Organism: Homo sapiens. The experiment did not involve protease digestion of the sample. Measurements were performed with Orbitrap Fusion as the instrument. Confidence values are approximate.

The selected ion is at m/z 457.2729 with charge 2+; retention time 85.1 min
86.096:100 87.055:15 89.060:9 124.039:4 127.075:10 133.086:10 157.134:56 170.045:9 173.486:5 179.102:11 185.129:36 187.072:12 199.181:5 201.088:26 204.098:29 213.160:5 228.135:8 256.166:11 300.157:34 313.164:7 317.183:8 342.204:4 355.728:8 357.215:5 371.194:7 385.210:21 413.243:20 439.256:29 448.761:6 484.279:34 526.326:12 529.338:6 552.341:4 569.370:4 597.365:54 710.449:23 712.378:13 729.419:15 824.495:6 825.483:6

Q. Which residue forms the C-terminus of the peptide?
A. A (alanine).

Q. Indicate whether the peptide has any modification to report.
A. The answer is no.

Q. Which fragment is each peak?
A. 86.096 = imm(L/I) | 157.134 = a2 | 597.365 = b6 | 185.129 = b2 | 300.157 = y3-NH3 | 484.279 = b5 | 204.098 = y2 | 201.088 = int. AE | 710.449 = b7 | 385.210 = b4 | 413.243 = y4-NH3 | 729.419 = y7 | 87.055 = imm(N) | 187.072 = y2-NH3 | 256.166 = b3 | 317.183 = y3 | 228.135 = int. LN | 824.495 = b8 | 825.483 = y8-NH3 | 529.338 = y5 | 448.761 = parent-NH3++ | 357.215 = a4 | 213.160 = int. VL | 569.370 = a6 | 342.204 = int. EVL

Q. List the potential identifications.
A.
1) AIAEVLLNA, 99%